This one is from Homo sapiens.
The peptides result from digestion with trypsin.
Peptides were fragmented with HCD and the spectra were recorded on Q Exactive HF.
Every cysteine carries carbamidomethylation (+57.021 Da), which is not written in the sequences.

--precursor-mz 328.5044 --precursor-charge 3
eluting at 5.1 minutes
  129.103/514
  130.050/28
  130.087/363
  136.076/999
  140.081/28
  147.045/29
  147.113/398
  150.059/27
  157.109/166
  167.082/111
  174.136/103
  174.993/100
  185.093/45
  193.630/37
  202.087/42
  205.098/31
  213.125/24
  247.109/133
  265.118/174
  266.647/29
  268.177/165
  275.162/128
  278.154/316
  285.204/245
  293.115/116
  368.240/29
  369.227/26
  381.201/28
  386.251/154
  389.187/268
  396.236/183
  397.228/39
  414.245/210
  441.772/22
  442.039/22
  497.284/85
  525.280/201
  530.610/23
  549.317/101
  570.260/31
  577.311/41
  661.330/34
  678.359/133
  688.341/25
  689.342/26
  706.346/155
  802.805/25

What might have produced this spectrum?
RKEYEMK
Probability correct: 0.99

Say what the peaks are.
129.103 y1-H2O | 130.087 y1-NH3 | 136.076 Imm-Y | 147.113 y1 | 265.118 internal EY-CO | 268.177 b2-NH3 | 278.154 y2 | 285.204 b2 | 293.115 internal EY | 386.251 a3 | 389.187 y3-H2O | 396.236 b3-H2O | 414.245 b3 | 549.317 a4 | 570.260 y4 | 577.311 b4 | 678.359 a5 | 688.341 b5-H2O | 706.346 b5

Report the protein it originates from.
Alpha-2-macroglobulin (A2M, P01023), residues 313 to 319; number of other genes with the same peptide: 1.

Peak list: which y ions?
y1, y2 and y4.

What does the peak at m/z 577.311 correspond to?
Peak m/z 577.311 -> b4: the first 4 residues (RKEY), charge 1+.